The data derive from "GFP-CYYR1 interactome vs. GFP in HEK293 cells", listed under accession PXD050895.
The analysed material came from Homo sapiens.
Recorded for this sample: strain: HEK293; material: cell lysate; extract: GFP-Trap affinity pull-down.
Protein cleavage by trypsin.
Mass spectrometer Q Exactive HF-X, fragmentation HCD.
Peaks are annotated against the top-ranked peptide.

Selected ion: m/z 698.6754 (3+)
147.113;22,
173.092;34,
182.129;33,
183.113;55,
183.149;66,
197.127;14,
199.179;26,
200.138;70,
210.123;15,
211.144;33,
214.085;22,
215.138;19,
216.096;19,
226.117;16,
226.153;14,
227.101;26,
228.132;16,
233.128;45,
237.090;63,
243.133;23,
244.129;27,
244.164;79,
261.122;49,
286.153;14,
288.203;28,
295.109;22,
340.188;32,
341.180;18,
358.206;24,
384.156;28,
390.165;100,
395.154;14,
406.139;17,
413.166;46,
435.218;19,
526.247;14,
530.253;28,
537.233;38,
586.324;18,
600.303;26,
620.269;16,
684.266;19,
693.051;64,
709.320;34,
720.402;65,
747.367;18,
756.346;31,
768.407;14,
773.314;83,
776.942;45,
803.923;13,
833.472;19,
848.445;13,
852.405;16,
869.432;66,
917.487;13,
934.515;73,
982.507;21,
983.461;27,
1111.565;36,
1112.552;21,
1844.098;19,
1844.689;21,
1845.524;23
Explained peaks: PYE internal = 390.165; y6 = 773.314; b8 = 869.432; y2 = 237.090; PYEF internal = 537.233; b10 = 1111.565; y6-CH4SO = 709.320; y2-CH4SO = 173.092; PEL internal = 340.188; b7 = 756.346; y3 = 384.156; b5 = 530.253; PIPYE internal = 600.303; b9 = 982.507; b2 = 216.096; b8++ = 435.218; PYEFM[Oxidation] internal = 684.266; PIPYEF internal = 747.367; b8-NH3 = 852.405
Putative peptide: TNGKEPELLEPIPYEFM[Oxidation]A (0.99)
Mods: oxidation on M17; Precursor error: +0.8 ppm; Share of listed intensity explained: 35%; From protein: Large ribosomal subunit protein eL21 (RPL21, P46778); Position in protein: 143-160; Order taken from the database: T1-N2, G3-E5, P6-E7, P11-I12, P13-E15, M17-A18